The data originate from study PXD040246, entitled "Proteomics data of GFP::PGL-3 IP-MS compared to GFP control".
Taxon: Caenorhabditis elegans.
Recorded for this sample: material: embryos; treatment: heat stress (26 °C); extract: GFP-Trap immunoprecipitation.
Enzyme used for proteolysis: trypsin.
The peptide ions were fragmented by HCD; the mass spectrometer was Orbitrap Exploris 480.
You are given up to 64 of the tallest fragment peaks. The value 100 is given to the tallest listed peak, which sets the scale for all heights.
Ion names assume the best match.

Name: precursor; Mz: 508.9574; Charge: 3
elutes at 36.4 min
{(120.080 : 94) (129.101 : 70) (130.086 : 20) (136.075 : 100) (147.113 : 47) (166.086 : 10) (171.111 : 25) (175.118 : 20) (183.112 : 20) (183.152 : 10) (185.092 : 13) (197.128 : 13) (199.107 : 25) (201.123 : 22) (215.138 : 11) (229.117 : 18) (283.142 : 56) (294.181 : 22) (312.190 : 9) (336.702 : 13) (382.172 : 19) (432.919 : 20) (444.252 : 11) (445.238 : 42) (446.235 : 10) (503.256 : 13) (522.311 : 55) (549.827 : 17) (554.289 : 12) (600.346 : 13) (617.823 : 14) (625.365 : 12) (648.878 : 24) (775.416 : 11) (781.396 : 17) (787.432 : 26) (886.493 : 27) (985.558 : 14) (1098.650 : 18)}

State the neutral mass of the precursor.
(m/z − 1.00728) × 3 = 1523.850 Da.

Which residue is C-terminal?
Lysine, symbol K.

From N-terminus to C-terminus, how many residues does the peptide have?
A total of 14 residues.

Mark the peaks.
147.113 is y1+; 445.238 is y4+; 336.702 is y6++; 787.432 is y7+; 886.493 is y8+; 985.558 is y9+; 1098.650 is y10+; 549.827 is y10++; 600.346 is y11++; 648.878 is y12++; 432.919 is y12+++; 229.117 is b2+; 129.101 is y1-H2O+; 130.086 is y1-NH3+; 166.086 is y3-NH3++; 201.123 is a2+; 294.181 is internal-PTL-H2O; 312.190 is internal-PTL

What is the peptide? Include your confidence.
IDPTLVVDVKPSNK
Match probability: 99%